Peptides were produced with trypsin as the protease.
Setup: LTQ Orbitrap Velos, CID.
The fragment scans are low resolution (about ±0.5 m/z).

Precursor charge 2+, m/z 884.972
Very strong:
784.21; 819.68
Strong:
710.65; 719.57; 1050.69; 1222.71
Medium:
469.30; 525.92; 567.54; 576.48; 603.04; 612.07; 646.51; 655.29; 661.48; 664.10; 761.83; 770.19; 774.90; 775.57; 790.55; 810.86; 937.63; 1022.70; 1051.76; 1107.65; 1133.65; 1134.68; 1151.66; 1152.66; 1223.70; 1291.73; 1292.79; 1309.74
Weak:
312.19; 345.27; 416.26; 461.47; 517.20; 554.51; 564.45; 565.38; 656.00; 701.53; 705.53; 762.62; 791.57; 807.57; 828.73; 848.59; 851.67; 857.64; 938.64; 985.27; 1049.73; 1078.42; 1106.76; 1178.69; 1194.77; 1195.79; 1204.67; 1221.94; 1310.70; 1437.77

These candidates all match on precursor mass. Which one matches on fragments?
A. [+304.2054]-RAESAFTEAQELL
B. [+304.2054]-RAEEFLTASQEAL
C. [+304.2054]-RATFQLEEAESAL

B

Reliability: 99%
Peak assignments: {"719.57": "y7", "461.47": "b1", "661.48": "b3", "790.55": "b4", "937.63": "b5", "1050.69": "b6", "525.92": "b6^2+", "1151.66": "b7", "576.48": "b7^2+", "1222.71": "b8", "612.07": "b8^2+", "1309.74": "b9", "1437.77": "b10", "784.21": "b11^2+", "819.68": "b12^2+", "701.53": "y7-H2O", "1133.65": "b7-H2O", "1204.67": "b8-H2O", "1022.70": "a6", "1194.77": "a8", "1291.73": "y12-NH3 or b9-H2O", "791.57": "b4 M+1", "938.64": "b5 M+1", "1051.76": "b6 M+1", "1152.66": "b7 M+1", "1223.70": "b8 M+1", "1310.70": "b9 M+1"}